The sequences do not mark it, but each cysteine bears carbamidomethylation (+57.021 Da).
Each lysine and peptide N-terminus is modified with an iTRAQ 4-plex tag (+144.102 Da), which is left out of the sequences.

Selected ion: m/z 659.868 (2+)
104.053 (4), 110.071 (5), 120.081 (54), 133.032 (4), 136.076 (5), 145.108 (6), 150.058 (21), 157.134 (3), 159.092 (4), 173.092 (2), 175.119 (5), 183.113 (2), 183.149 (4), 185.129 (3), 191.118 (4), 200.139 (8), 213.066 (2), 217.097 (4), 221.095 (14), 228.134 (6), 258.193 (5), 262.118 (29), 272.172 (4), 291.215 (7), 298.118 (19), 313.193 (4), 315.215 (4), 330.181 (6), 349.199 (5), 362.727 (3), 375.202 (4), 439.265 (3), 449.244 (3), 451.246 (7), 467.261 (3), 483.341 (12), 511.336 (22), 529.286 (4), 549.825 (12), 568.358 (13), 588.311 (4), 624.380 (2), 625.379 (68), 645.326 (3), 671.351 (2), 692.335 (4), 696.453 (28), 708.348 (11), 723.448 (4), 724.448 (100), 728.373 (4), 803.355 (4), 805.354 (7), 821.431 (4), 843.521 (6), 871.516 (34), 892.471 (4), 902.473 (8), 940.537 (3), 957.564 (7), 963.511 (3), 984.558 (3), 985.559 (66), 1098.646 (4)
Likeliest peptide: LGPVGGVFNLAM, probability 0.99
Modifications: only the fixed ones | Theoretical neutral mass: 1317.7237 Da | Matched intensity: 73% | Cleavages seen: 10 of 11 | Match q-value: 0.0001 | Protein match: Fatty acid synthase (Fasn, P19096) | Position in protein: 1955-1966 | Species: Mus musculus | Residues the ladder does not order: P3-V4
Explained peaks: immonium M = 104.053 | immonium F = 120.081 | tag ion = 145.108 | y1 = 150.058 | int(LA-28) = 157.134 | int(LA) = 185.129 | int(NL-28) = 200.139 | y2 = 221.095 | int(NL) = 228.134 | b1 = 258.193 | int(FN) = 262.118 | b2 = 315.215 | int(FNL) = 375.202 | a4 = 483.341 | b4 = 511.336 | b5 = 568.358 | b6 = 625.379 | a7 = 696.453 | b7 = 724.448 | a8 = 843.521 | b8 = 871.516 | a9 = 957.564 | b9 = 985.559 | b10 = 1098.646

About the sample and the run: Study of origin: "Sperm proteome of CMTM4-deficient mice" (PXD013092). Sample: Mus musculus. Sample details: material: sperm; itraq mix: Cmtm4 knockout and wild type. Protease for the digest: trypsin. The instrument in this experiment was Q Exactive.